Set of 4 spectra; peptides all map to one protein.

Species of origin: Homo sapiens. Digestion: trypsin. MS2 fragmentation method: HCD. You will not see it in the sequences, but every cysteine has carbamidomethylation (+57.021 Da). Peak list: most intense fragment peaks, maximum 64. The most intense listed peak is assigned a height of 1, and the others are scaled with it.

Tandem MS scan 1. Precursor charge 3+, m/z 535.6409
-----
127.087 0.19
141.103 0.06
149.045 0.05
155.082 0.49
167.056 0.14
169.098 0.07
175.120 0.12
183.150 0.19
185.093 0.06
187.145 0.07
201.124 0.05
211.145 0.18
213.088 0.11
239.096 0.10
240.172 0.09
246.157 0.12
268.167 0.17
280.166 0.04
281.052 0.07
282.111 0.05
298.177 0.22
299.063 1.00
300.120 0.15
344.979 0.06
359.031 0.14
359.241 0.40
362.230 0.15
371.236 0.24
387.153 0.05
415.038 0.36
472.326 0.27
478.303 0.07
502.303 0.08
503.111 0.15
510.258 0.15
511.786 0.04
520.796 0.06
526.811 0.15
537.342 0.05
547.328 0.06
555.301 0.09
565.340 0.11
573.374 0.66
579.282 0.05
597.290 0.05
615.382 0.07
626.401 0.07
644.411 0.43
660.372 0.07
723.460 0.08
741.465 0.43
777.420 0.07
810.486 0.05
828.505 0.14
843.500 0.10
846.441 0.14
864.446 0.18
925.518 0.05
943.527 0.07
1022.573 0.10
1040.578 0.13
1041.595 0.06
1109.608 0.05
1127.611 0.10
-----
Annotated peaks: 175.120 = y1 +R | 246.157 = y2 +A | 359.241 = y3 +L | 472.326 = y4 +L | 573.374 = y5 +T | 644.411 = y6 +A | 741.465 = y7 +P | 371.236 = y7^2 | 828.505 = y8 +S | 943.527 = y9 +D | 1040.578 = y10 +P | 520.796 = y10^2 | 1127.611 = y11 +S | 155.082 = b2 +GP | 268.167 = b3 +L | 478.303 = b5 +PL | 565.340 = b6 +S | 777.420 = b8 +PD | 864.446 = b9 +S | 626.401 = y6-H2O | 723.460 = y7-H2O | 362.230 = y7-H2O^2 | 810.486 = y8-H2O | 925.518 = y9-H2O | 1022.573 = y10-H2O | 511.786 = y10-H2O^2 | 1109.608 = y11-H2O | 555.301 = y11-H2O^2 | 660.372 = y13-H2O^2 | 547.328 = b6-H2O | 846.441 = b9-H2O | 127.087 = a2 | 240.172 = a3 | 537.342 = a6 | 141.103 = PA-CO internal | 169.098 = PA internal | 183.150 = PL-CO internal | 185.093 = SP internal | 201.124 = LS internal | 211.145 = PL internal | 213.088 = PD internal | 280.166 = PLS-H2O internal | 282.111 = SPD-H2O internal | 298.177 = PLS internal | 300.120 = SPD internal | 387.153 = SPDS internal | 510.258 = PLSPD internal | 597.290 = PLSPDS internal
First choice: GPLPLSPDSPATLLAR, 0.99

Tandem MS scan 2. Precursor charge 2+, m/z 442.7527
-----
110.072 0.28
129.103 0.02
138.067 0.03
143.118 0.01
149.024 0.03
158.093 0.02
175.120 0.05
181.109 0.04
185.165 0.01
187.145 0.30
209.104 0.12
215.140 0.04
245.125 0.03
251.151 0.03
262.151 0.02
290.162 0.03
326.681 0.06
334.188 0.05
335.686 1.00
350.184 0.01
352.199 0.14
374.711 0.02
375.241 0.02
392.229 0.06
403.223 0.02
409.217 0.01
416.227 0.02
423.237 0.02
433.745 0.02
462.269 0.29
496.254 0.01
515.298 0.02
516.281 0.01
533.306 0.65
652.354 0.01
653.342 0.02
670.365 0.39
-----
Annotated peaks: 175.120 = y1 +R | 262.151 = y2 +S | 462.269 = y4 +SL | 533.306 = y5 +A | 670.365 = y6 +H | 335.686 = y6^2 | 392.229 = y7^2 +L | 215.140 = b2 +TL | 352.199 = b3 +H | 423.237 = b4 +A | 158.093 = y1-NH3 | 245.125 = y2-NH3 | 515.298 = y5-H2O | 516.281 = y5-NH3 | 652.354 = y6-H2O | 653.342 = y6-NH3 | 326.681 = y6-H2O^2 | 334.188 = b3-H2O | 187.145 = a2 | 433.745 = precursor-H2O^2 | 181.109 = HA-CO internal | 209.104 = HA internal | 251.151 = LH internal | 409.217 = LHAS internal | 110.072 = imm. H
First choice: TLHASLSR, 0.99

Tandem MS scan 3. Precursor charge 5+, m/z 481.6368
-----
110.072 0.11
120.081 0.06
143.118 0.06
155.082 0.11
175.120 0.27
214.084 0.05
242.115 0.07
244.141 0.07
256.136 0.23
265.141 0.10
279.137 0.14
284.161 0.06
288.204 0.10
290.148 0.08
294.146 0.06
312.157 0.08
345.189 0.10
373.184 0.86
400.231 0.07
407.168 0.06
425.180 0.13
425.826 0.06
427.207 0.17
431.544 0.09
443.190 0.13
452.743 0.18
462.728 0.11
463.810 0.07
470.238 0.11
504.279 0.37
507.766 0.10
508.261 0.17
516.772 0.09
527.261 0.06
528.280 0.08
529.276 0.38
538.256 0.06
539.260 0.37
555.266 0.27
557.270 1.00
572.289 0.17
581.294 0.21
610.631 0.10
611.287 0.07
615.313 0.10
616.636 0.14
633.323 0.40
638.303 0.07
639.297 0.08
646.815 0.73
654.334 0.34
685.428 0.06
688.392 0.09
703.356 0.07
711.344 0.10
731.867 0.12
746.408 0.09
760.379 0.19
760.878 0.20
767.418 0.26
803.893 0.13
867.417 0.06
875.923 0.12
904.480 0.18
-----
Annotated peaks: 175.120 = y1 +R | 290.148 = y2 +D | 427.207 = y3 +H | 555.266 = y4 +Q | 654.334 = y5 +V | 767.418 = y6 +L | 904.480 = y7 +H | 452.743 = y7^2 | 516.772 = y8^2 +Q | 581.294 = y9^2 +E | 646.815 = y10^2 +M | 431.544 = y10^3 | 703.356 = y11^2 +I | 731.867 = y12^2 +G | 760.379 = y13^2 +G | 803.893 = y14^2 +S | 616.636 = y17^3 +PGS | 244.141 = b2 +RS | 373.184 = b3 +E | 470.238 = b4 +P | 557.270 = b5 +S | 279.137 = b5^2 | 711.344 = b7 +PG | 875.923 = b17^2 | 507.766 = y8-H2O^2 | 508.261 = y8-NH3^2 | 572.289 = y9-H2O^2 | 638.303 = y10-NH3^2 | 539.260 = b5-H2O | 345.189 = a3 | 529.276 = a5 | 155.082 = PG internal | 242.115 = SPG internal | 443.190 = PGSSGG internal | 110.072 = imm. H | 760.878 = y13^2+i
First choice: RSEPSPGSSGGIMEQHLVQHDR, 0.99

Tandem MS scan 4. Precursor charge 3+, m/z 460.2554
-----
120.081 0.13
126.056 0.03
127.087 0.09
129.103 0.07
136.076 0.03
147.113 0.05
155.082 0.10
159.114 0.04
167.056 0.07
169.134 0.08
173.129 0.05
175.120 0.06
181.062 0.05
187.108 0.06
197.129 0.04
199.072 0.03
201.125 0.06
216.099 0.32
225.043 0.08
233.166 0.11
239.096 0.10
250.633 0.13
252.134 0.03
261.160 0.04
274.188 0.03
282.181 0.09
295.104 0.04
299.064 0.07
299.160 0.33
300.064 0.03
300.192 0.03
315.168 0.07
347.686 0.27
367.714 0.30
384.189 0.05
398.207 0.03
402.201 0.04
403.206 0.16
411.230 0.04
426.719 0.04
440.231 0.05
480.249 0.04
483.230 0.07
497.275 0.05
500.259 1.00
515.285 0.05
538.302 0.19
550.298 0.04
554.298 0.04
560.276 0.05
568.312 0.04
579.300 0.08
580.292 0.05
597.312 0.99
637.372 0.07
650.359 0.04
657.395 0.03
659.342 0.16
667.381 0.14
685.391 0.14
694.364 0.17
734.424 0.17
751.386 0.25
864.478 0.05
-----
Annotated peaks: 175.120 = y1 +R | 403.206 = y5 | 500.259 = y6 +P | 250.633 = y6^2 | 597.312 = y7 +P | 299.160 = y7^2 | 694.364 = y8 +P | 347.686 = y8^2 | 751.386 = y9 +G | 864.478 = y10 +L | 216.099 = b2 +SQ | 315.168 = b3 +V | 402.201 = b4 +S | 515.285 = b5 +L | 685.391 = b7 +LG | 483.230 = y6-NH3 | 199.072 = b2-NH3 | 384.189 = b4-H2O | 497.275 = b5-H2O | 667.381 = b7-H2O | 657.395 = a7 | 127.087 = GP-CO internal | 155.082 = GP internal | 159.114 = VS-CO internal | 173.129 = SL-CO internal | 187.108 = VS internal | 201.125 = SL internal | 252.134 = GPP internal | 282.181 = VSL-H2O internal | 300.192 = VSL internal
First choice: SQVSLLGPPPGGGGR, 0.99

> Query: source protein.
Potassium/sodium hyperpolarization-activated cyclic nucleotide-gated channel 3 (HCN3, Q9P1Z3).

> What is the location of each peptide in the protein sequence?
RSEPSPGSSGGIMEQHLVQHDR (558-579), GPLPLSPDSPATLLAR (629-644), TLHASLSR (678-685), SQVSLLGPPPGGGGR (689-703).

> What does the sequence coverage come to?
Of the 774 residues in the protein, the peptides cover 61, or 8%.